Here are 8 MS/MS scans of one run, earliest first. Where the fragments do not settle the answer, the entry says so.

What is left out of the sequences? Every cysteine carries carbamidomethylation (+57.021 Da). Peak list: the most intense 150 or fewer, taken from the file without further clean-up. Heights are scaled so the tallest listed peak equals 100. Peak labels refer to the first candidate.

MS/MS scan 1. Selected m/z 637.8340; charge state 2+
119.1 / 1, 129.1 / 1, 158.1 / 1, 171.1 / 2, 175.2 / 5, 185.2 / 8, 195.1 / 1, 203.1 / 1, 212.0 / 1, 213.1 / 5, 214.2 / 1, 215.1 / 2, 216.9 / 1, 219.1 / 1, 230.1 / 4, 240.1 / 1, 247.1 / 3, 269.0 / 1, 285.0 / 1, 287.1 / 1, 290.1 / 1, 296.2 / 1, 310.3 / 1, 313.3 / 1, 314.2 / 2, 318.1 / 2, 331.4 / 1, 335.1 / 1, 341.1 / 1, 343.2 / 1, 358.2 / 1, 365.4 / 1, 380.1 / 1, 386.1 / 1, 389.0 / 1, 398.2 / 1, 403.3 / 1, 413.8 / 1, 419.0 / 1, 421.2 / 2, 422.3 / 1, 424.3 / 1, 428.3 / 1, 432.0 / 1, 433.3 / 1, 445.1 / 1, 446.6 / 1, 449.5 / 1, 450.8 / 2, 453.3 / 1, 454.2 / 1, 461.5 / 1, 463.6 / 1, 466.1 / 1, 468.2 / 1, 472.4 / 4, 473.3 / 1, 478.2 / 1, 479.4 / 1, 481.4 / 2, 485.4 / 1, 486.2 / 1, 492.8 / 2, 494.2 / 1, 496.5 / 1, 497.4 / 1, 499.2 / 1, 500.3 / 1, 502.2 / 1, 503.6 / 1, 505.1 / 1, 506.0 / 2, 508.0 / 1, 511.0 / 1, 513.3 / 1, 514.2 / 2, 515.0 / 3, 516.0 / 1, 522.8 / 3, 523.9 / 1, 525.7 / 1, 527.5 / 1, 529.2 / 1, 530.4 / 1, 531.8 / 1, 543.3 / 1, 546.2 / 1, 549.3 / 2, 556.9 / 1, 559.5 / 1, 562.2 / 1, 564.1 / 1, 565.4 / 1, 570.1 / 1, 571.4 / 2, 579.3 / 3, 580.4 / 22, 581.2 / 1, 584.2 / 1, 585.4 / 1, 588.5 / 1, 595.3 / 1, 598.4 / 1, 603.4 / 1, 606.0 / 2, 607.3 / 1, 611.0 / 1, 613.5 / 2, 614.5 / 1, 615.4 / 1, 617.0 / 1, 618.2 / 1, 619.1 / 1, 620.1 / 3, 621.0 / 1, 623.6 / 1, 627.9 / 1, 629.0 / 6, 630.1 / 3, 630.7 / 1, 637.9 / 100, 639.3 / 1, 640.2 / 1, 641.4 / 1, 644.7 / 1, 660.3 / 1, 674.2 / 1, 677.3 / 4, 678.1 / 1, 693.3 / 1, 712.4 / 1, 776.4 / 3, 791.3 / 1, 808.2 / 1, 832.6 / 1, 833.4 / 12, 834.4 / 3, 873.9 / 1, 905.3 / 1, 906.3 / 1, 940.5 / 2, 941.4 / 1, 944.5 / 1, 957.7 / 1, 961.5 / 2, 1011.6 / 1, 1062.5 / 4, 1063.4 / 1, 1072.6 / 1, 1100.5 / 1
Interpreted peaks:
* 158.1 = y1-NH3
* 175.2 = y1
* 185.2 = a2
* 213.1 = b2
* 290.1 = y2
* 296.2 = b3-H2O
* 314.2 = b3
* 421.2 = y3
* 422.3 = y3 M+1
* 424.3 = b4-H2O
* 472.4 = y8-H2O++
* 522.8 = y9-H2O++
* 549.3 = y4
* 579.3 = y10-H2O++
* 580.4 = b6-H2O
* 598.4 = b6
* 629.0 = prec-H2O++
* 660.3 = y5-NH3
* 677.3 = y5
* 678.1 = y5 M+1
* 776.4 = y6
* 833.4 = y7
* 834.4 = y7 M+1
* 944.5 = y8-NH3
* 961.5 = y8
* 1062.5 = y9
* 1063.4 = y9 M+1
* 1100.5 = b10
Sequence: VLTQGVQQMDR (probable)
Modifications: none
From protein: Thymidylate synthase (thyA, A0ABU5LQB3)
Location: 11-21

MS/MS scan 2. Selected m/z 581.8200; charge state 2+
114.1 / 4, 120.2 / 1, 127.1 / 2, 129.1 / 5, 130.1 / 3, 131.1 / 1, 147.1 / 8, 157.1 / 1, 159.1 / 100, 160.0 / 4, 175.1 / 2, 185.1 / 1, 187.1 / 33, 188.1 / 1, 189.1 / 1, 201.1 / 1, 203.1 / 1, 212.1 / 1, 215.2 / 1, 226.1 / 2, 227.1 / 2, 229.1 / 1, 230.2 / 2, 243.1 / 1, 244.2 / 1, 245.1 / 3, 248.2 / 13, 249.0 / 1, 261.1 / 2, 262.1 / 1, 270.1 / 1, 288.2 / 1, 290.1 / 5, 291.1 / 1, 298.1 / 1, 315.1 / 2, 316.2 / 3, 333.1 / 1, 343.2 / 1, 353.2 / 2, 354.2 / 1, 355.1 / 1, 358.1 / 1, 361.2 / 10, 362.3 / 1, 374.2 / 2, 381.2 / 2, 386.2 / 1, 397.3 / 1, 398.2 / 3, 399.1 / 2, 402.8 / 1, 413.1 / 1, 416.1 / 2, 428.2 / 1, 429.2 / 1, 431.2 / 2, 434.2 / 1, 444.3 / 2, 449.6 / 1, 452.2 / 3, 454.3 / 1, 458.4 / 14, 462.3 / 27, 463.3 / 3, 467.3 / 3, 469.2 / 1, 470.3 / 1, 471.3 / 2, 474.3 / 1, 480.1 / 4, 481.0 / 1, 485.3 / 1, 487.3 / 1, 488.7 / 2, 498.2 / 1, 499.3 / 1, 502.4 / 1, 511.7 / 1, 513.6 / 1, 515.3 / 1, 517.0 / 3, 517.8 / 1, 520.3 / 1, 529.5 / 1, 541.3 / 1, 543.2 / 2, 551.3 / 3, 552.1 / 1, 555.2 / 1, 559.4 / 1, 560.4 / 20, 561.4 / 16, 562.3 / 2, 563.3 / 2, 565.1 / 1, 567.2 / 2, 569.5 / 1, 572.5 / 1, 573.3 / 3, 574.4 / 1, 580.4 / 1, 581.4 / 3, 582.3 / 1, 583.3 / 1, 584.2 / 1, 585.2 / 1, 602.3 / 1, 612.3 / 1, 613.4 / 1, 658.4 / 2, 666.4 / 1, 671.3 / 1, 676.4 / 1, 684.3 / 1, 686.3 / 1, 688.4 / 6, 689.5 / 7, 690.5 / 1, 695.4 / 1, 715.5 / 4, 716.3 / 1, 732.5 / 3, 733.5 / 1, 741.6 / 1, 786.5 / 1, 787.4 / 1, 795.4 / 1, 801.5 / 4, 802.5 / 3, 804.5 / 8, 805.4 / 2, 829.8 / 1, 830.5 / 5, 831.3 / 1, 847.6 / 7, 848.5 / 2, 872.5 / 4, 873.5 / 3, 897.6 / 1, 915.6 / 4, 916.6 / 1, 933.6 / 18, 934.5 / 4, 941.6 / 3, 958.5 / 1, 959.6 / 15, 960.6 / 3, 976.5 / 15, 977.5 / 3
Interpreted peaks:
* 129.1 = y1-H2O
* 147.1 = y1
* 245.1 = b2
* 316.2 = b3
* 361.2 = y3
* 362.3 = y3 M+1
* 431.2 = y4-NH3
* 715.5 = b7
* 716.3 = b7 M+1
* 830.5 = y8-NH3
* 831.3 = y8-NH3 M+1
* 847.6 = y8
* 848.5 = y8 M+1
Sequence: EDAKTGLSTLK (probable)
Modifications: none

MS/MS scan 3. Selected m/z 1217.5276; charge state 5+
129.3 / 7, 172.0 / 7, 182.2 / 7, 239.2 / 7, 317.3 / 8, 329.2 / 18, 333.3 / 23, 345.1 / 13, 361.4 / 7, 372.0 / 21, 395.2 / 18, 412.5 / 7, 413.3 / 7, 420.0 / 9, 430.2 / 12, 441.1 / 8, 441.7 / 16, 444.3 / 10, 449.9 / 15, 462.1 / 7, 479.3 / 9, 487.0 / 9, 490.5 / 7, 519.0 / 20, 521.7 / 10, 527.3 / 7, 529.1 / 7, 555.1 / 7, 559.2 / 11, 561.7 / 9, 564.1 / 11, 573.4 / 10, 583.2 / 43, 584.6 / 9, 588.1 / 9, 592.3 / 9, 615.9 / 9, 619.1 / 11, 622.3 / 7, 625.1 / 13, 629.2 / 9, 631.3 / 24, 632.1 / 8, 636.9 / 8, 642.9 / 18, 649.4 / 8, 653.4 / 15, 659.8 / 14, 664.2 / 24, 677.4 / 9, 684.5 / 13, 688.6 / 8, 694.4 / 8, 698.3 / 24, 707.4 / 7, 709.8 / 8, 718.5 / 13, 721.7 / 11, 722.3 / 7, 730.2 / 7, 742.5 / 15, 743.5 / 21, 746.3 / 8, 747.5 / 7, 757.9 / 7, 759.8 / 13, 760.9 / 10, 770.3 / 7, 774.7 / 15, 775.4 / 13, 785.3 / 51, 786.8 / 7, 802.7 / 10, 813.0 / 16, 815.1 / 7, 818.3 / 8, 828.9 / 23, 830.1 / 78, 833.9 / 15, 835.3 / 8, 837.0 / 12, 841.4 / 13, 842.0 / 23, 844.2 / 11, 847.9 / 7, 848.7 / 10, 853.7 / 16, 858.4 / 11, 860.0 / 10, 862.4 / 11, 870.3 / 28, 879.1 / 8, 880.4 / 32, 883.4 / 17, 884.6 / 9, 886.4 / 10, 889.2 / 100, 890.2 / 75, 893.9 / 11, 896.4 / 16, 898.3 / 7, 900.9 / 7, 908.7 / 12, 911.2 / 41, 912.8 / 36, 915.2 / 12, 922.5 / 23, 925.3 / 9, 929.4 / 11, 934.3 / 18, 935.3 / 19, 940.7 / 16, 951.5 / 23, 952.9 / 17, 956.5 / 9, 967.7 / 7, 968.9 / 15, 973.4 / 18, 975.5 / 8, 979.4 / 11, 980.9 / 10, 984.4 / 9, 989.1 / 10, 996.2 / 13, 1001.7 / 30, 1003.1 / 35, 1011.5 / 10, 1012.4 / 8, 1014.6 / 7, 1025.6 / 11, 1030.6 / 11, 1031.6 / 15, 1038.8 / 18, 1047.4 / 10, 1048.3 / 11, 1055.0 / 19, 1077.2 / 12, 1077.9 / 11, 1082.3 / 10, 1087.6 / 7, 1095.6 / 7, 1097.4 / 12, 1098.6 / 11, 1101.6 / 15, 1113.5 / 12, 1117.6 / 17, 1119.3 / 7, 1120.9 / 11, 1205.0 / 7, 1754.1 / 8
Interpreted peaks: no ion series assigned
Sequence: none found

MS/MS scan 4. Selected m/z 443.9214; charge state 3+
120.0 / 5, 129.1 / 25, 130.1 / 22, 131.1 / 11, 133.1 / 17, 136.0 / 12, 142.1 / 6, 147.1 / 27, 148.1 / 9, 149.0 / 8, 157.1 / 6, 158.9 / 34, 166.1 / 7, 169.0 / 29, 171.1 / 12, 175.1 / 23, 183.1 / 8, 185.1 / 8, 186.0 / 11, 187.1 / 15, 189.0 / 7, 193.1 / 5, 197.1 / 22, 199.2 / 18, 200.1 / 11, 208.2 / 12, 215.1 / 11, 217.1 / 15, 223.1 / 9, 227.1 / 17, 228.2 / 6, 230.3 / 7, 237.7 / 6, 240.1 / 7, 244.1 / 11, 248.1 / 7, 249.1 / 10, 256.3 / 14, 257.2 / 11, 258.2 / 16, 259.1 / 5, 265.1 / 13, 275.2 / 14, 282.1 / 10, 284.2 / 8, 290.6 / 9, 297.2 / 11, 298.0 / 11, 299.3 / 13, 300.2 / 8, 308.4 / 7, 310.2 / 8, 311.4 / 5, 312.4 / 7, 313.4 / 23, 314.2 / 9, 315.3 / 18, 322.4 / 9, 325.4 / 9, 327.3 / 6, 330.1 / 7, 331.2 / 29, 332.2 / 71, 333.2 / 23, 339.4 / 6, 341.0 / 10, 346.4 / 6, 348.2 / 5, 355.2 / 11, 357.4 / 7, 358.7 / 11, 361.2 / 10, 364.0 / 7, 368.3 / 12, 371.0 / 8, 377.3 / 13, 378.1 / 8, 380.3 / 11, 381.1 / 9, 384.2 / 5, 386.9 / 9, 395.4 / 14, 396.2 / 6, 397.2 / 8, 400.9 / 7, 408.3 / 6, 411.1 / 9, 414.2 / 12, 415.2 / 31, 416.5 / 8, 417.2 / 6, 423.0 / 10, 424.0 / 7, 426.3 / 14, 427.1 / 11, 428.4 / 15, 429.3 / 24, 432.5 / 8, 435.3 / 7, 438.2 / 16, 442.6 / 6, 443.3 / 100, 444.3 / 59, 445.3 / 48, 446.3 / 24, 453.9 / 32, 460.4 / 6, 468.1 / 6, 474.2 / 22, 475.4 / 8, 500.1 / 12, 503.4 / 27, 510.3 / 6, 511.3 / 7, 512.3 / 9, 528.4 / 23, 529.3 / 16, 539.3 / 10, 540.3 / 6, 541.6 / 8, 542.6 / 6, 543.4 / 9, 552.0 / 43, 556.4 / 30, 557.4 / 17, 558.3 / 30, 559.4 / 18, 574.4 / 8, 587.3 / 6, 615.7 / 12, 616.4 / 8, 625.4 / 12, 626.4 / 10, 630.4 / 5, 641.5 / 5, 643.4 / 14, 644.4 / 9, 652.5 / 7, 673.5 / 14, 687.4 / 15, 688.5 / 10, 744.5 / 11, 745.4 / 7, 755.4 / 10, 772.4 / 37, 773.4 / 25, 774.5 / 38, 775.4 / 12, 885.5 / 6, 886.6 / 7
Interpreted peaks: no ion series assigned
Sequence: no reliable match

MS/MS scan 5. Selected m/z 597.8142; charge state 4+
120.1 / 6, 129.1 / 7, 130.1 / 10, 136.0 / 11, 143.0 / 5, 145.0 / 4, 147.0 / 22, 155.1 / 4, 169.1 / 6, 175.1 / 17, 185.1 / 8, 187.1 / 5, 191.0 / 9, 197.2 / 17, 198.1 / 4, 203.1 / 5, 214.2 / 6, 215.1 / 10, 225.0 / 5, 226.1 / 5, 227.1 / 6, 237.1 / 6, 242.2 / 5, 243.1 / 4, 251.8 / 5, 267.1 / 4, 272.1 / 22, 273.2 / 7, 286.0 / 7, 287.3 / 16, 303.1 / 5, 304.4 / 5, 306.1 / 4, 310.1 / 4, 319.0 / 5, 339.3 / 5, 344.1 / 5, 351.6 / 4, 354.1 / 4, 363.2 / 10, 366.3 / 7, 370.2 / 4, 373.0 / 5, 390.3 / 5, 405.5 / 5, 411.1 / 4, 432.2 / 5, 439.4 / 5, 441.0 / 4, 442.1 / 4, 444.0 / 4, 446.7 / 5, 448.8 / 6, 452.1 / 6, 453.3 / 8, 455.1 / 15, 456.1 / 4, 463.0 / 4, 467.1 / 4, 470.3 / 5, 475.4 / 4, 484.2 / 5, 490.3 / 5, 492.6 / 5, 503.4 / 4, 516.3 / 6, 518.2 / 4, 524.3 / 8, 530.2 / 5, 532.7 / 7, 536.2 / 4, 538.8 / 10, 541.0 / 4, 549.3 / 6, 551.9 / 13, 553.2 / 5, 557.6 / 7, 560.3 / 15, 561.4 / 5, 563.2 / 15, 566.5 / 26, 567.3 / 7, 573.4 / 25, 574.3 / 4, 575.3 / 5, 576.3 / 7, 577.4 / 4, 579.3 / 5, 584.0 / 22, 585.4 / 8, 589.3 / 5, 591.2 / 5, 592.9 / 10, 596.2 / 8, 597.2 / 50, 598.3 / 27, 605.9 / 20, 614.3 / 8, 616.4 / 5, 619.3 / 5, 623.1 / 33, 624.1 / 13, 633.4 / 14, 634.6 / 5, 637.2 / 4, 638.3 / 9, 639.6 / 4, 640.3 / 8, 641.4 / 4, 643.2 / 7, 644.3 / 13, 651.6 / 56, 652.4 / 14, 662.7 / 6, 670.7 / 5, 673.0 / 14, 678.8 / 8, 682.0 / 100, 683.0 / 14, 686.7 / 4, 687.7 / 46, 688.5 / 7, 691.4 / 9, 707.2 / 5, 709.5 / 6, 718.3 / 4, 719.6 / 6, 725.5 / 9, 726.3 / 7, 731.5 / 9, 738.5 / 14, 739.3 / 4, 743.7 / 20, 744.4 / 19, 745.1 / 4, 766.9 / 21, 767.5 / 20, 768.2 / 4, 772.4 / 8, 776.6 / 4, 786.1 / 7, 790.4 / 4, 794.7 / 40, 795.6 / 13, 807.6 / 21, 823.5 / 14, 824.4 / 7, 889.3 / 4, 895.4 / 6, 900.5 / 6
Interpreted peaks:
* 175.1 = y1
* 242.2 = b2
* 287.3 = y5++
* 363.2 = y3
* 573.4 = y5
* 574.3 = y5 M+1
* 584.0 = y10++
* 614.3 = b5
* 633.4 = y11++
* 644.3 = y6
* 682.0 = y12++
* 725.5 = b6-H2O
* 738.5 = y13++
* 766.9 = y14++
* 772.4 = y7
* 823.5 = y15++
Sequence: QLENEELGLPVHEQKAPIMGR (secure)
Modifications: none
From protein: UvrABC system protein B (uvrB, A0A7Y7QX58)
Location: 684-704

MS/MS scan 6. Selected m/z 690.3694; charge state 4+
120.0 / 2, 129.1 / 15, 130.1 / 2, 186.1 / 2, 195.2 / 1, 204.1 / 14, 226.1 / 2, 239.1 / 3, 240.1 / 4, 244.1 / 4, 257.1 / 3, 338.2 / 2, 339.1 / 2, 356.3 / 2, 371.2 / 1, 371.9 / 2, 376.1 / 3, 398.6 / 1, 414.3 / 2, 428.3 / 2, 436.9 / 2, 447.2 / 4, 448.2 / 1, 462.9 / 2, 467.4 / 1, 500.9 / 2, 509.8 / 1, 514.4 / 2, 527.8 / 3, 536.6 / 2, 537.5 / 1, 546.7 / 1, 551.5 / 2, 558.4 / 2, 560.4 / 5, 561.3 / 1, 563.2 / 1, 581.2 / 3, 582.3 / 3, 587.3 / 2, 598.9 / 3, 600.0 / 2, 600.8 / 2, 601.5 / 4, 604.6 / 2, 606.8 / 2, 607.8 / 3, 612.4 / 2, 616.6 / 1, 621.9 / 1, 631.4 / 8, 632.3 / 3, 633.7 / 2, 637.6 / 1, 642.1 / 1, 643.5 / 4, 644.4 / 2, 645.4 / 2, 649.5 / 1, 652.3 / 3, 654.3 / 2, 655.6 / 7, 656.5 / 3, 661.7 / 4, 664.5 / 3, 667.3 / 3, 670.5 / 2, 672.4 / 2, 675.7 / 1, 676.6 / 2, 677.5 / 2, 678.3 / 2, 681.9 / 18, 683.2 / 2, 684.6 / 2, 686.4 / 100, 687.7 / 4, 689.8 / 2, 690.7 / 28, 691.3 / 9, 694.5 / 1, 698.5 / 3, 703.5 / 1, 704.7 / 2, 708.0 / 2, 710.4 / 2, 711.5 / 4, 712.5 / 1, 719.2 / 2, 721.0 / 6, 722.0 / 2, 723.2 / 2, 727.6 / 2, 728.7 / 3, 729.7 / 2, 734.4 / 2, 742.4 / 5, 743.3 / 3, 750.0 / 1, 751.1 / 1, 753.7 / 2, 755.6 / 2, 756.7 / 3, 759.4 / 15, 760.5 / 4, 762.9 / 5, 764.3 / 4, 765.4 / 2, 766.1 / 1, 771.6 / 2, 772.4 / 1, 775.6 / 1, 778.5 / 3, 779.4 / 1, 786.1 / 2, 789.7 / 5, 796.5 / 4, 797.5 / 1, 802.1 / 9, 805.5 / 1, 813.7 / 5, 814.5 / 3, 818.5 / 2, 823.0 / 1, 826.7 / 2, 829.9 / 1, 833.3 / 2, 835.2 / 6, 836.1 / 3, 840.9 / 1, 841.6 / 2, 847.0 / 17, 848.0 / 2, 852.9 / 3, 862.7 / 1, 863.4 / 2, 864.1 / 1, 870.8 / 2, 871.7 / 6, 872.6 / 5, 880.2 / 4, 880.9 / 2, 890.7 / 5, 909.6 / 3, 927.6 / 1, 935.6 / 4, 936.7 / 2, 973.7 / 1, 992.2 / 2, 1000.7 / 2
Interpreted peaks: no ion series assigned
Sequence: unassigned

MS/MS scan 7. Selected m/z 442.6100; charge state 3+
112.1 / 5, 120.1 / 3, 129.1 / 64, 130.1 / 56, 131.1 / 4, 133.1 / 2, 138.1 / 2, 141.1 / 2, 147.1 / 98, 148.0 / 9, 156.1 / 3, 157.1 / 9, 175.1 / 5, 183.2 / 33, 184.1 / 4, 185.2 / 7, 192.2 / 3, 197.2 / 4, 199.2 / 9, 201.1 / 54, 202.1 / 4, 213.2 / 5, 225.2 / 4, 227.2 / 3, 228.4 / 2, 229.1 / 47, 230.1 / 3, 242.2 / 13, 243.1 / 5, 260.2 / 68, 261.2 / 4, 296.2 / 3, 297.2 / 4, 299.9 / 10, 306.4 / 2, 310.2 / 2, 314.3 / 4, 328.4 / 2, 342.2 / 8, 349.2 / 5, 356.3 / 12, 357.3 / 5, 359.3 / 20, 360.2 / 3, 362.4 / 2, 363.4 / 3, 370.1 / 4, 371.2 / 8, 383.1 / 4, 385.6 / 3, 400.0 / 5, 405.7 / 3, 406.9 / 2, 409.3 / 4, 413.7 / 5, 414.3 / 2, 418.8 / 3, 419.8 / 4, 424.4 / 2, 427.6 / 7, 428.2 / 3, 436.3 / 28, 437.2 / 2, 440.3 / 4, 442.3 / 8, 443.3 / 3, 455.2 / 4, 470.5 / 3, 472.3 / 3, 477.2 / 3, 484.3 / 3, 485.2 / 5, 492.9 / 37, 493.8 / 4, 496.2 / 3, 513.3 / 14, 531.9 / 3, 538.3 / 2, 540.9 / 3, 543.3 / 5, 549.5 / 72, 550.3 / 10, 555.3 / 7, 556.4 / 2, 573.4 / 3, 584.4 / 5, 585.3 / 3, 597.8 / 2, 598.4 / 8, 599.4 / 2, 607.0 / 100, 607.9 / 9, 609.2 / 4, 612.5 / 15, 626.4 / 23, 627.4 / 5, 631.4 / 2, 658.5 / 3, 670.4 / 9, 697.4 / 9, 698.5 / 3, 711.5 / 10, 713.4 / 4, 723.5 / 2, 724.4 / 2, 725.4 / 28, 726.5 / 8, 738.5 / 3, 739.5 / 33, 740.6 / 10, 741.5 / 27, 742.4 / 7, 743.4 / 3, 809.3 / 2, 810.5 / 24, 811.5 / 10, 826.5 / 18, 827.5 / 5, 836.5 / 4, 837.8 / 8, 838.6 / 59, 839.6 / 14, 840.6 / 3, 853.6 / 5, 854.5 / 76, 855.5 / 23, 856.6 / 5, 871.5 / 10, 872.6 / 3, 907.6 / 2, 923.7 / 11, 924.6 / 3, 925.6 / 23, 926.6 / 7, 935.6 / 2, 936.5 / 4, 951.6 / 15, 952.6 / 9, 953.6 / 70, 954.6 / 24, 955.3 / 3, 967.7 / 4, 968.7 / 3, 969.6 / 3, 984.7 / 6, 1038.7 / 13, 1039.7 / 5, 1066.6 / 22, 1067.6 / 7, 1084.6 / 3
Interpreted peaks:
* 129.1 = y1-H2O
* 147.1 = y1
* 201.1 = a2
* 229.1 = b2
* 242.2 = y2-H2O
* 260.2 = y2
* 359.3 = y3
* 360.2 = y3 M+1
* 436.3 = y8++
* 472.3 = y4
* 492.9 = y9++
* 543.3 = y5
* 549.5 = y10++
* 607.0 = y11++
* 854.5 = b8
* 855.5 = b8 M+1
* 871.5 = y8
* 872.6 = y8 M+1
* 984.7 = y9
* 1066.6 = b10
* 1067.6 = b10 M+1
Sequence: IDLIGRDAIVLK (secure)
Modifications: none

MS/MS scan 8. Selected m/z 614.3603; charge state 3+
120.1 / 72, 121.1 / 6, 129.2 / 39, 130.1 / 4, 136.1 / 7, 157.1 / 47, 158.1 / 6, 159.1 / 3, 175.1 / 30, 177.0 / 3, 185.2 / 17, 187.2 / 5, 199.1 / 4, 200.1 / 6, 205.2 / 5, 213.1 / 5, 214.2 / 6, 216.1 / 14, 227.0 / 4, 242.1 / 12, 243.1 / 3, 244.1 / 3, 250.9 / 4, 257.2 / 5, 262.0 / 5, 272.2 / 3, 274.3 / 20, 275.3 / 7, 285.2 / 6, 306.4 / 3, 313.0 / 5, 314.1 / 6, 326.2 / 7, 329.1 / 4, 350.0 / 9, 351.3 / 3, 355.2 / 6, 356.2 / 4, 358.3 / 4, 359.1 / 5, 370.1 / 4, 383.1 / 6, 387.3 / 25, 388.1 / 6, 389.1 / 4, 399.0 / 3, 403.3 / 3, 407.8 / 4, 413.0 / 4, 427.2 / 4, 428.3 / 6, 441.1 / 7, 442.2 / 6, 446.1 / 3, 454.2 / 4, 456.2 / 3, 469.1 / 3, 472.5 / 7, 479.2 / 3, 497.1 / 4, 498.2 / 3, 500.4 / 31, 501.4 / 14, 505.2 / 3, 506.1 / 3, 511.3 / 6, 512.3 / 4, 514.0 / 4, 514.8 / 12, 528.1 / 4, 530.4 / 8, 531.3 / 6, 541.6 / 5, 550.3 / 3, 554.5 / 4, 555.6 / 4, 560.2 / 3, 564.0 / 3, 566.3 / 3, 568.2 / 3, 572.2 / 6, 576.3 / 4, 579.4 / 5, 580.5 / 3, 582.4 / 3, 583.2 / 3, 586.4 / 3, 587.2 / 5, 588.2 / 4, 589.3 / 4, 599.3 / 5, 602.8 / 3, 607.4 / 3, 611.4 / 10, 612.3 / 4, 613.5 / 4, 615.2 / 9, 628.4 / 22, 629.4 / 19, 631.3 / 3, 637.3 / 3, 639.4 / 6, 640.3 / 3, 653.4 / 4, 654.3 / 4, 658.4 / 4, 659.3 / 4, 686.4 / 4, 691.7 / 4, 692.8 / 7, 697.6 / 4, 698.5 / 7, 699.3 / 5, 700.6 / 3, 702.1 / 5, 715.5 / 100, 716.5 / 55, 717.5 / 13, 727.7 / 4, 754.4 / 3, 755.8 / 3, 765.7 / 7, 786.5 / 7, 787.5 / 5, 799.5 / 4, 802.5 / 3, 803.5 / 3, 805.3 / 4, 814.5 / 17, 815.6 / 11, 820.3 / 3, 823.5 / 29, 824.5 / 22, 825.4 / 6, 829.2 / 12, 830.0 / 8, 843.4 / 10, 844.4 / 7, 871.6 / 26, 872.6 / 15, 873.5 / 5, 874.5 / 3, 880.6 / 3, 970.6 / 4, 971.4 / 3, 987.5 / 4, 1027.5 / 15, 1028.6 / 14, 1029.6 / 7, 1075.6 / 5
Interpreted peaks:
* 120.1 = immonium F
* 157.1 = a2 or y1-H2O
* 175.1 = y1
* 185.2 = b2
* 214.2 = a3
* 242.1 = b3
* 274.3 = y2
* 387.3 = y3
* 388.1 = y3 M+1
* 500.4 = y4
* 611.4 = y5-NH3
* 612.3 = y5-NH3 M+1
* 628.4 = y5
* 653.4 = b7
* 715.5 = y6
* 716.5 = y6 M+1
* 814.5 = y7
* 815.6 = y7 M+1
* 823.5 = b9
* 829.2 = y16++
* 871.6 = y8
* 872.6 = y8 M+1
* 970.6 = b10
* 971.4 = b10 M+1
* 1027.5 = b11
* 1075.6 = y10
Sequence: ALGAKPDLGFGVSQLLVR (secure)
Modifications: none
From protein: Tetratricopeptide repeat protein (N4G62_06675, A0ABU5LPR2)
Location: 220-237

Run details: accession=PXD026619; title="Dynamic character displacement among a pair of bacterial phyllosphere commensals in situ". Species listed for the study: Rhizobium sp. Leaf68 and Sphingomonas sp. Leaf257. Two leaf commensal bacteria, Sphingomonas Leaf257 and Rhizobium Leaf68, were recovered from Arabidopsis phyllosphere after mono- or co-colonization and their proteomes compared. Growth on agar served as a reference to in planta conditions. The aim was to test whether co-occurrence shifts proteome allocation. The proteins had been digested by trypsin. Spectra from Orbitrap Fusion, fragmentation method HCD. Fragment m/z values are accurate only to about 0.5.